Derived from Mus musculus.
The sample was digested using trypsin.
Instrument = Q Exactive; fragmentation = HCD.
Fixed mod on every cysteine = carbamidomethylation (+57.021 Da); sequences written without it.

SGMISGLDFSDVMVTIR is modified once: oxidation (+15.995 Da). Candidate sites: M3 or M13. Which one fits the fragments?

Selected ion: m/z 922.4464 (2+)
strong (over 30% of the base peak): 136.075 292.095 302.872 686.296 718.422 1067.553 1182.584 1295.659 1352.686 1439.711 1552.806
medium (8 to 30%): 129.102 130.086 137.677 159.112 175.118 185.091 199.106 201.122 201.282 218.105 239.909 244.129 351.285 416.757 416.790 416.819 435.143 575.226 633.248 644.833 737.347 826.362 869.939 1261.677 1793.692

M3 bears the modification, and the peptide is SGM[Oxidation]ISGLDFSDVMVTIR. Ion evidence (b(3) at 292.095, y(10) at 1182.584 and y(13) at 1439.711) fits M3, not M13.

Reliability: confident, 99%
What each peak is: {"y(1)": 175.118, "IS internal": 201.122, "b(3)": 292.095, "y(6)": 718.422, "y(9)": 1067.553, "y(10)": 1182.584, "y(11)": 1295.659, "y(12)": 1352.686, "y(13)": 1439.711, "y(14)": 1552.806}